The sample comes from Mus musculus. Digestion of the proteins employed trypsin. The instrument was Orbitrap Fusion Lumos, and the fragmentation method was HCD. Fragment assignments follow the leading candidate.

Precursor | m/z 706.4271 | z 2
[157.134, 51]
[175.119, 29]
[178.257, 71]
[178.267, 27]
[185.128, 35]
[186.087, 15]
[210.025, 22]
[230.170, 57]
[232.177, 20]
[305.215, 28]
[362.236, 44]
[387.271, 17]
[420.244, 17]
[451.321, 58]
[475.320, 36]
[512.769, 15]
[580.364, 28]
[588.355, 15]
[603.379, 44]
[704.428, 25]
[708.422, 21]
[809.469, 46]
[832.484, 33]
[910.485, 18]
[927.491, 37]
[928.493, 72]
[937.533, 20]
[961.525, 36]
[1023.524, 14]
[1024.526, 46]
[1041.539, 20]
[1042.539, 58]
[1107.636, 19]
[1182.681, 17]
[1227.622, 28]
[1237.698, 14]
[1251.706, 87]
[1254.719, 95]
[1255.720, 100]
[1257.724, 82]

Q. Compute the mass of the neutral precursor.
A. The m/z less the proton mass (1.00728), all multiplied by 2, is 1410.840 Da.

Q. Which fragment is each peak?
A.
y1 451.321
y2 580.364
y3 708.422
y4 809.469
y5 937.533
b1 362.236
b2 475.320
b3 603.379
b4 704.428
b5 832.484
b6 961.525
intact tag 305.215

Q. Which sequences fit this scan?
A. [TMTpro]-GLQTQEK[TMTpro], probability 99%